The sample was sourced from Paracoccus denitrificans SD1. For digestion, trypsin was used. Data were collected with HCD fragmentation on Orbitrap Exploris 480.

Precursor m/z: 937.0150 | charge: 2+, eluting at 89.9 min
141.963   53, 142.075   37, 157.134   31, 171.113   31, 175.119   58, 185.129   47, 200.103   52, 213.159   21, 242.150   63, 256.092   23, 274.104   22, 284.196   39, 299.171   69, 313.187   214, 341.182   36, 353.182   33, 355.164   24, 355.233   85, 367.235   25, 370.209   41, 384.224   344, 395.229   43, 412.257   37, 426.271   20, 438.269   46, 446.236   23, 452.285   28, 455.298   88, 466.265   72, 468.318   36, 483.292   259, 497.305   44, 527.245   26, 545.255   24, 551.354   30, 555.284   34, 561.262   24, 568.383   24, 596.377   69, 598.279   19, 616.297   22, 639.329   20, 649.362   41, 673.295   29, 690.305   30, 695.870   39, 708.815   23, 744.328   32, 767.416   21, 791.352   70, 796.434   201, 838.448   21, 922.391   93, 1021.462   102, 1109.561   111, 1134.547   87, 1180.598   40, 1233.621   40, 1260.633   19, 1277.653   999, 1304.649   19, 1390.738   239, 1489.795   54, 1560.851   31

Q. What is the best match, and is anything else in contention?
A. ALQAVLPAPTDFPYTIR (99%)

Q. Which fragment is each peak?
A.
m/z 157.134: a2
m/z 171.113: int. AV
m/z 175.119: y1
m/z 185.129: b2
m/z 200.103: int. QA
m/z 213.159: int. VL
m/z 242.150: int. LQ
m/z 284.196: int. AVL
m/z 299.171: int. QAV
m/z 313.187: b3
m/z 384.224: b4
m/z 412.257: int. LQAV
m/z 455.298: a5
m/z 466.265: b5-17
m/z 483.292: b5
m/z 555.284: y9(2+)
m/z 568.383: a6
m/z 596.377: b6
m/z 639.329: y11(2+)
m/z 649.362: y5
m/z 695.870: y12(2+)
m/z 796.434: y6
m/z 1109.561: y9
m/z 1180.598: y10
m/z 1260.633: y11-17
m/z 1277.653: y11
m/z 1390.738: y12
m/z 1489.795: y13
m/z 1560.851: y14

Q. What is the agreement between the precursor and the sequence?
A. By calculation the m/z is 937.0145, which means an error of +0.5 ppm.

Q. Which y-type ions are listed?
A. y1, y5, y6, y9, y10, y11, y12, y13 and y14.

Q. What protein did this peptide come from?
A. Polyribonucleotide nucleotidyltransferase (pnp, A1B5P9), residues 413 to 429.

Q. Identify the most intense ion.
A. m/z 1277.653: y11, the last 11 residues (PAPTDFPYTIR), charge 1+.